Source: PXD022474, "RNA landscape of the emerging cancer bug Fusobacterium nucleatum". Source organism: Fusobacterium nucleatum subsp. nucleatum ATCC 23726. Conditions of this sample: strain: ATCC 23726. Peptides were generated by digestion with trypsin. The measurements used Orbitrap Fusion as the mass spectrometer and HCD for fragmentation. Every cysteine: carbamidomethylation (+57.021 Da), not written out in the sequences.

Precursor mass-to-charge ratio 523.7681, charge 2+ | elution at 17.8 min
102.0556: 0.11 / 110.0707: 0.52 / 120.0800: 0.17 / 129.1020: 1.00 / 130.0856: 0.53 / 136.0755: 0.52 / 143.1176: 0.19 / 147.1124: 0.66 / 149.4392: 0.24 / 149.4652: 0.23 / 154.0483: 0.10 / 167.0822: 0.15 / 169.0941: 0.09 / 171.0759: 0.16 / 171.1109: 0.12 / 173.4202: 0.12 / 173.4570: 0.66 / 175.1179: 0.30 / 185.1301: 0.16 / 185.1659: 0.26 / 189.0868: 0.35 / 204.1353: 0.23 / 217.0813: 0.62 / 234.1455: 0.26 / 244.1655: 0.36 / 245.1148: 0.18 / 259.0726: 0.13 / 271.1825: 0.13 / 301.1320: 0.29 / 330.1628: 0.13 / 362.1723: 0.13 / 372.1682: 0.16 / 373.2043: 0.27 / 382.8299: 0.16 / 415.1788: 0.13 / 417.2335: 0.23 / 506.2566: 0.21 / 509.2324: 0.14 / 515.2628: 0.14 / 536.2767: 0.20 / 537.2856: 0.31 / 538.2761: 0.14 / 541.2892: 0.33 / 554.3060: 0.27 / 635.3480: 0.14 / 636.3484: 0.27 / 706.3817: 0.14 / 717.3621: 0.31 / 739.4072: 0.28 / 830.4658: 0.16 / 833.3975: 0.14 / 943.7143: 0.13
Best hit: SEIYHNVGK
Confidence: highly likely, 95%
Close rivals: nothing close
Modifications: none
Chemical formula: C46H71N13O15
Cleavages seen: 5 of 8
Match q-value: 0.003
Protein: Sodium:neurotransmitter symporter family protein (HMPREF0397_1241, D5RDF6)
Residues: 409-417
Peak annotations: 102.06 [imm E], 110.07 [imm H], 129.10 [y1-H2O], 130.09 [y1-NH3], 136.08 [imm Y], 147.11 [y1], 189.09 [a2], 204.14 [y2], 217.08 [b2], 330.16 [b3], 515.26 [prec-NH3++], 537.29 [y5-NH3], 554.31 [y5], 717.36 [y6], 830.47 [y7]